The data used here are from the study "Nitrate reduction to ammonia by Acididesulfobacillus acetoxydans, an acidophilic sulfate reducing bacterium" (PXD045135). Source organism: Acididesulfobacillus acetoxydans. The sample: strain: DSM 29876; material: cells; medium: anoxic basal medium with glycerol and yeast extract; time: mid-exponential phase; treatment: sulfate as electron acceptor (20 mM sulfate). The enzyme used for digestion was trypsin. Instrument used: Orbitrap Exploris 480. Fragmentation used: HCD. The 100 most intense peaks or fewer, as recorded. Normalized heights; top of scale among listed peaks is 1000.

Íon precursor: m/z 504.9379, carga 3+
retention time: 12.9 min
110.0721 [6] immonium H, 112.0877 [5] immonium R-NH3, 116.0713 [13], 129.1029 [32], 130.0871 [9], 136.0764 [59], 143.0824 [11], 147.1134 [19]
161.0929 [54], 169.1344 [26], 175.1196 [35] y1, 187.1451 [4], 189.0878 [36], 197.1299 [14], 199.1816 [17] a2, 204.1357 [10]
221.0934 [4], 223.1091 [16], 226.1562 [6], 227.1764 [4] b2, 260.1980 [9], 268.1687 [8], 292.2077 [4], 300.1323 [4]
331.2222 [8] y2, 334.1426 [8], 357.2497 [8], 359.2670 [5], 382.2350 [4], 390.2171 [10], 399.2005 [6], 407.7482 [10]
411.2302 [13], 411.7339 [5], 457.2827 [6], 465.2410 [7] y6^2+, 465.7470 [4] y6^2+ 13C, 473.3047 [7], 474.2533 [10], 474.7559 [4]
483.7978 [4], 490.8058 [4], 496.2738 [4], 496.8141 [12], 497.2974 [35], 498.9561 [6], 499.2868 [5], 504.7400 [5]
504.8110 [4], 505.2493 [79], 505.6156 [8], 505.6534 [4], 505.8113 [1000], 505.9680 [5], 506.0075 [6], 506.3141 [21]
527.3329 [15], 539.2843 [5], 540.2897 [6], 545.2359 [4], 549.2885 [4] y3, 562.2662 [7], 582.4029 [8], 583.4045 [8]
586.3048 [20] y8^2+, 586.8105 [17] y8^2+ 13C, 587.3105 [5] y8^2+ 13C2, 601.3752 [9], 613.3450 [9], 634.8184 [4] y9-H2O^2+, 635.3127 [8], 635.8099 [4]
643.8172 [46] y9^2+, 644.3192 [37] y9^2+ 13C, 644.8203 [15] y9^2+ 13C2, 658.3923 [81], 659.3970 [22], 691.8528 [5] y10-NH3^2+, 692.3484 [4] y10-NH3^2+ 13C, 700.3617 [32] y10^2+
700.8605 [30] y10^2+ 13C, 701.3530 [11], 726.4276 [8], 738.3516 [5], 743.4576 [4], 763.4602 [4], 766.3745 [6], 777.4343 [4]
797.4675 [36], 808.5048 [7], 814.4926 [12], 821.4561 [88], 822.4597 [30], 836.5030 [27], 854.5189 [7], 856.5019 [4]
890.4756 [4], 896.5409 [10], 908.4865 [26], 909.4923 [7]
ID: ILDLEHKDW[+31.9898]RR
Est. probability: 90%
Theoretical neutral mass: 1511.7845 Da | Error: +4.9 ppm | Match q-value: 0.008 | Order not fixed by the main ion series: L4-E5, H6-D8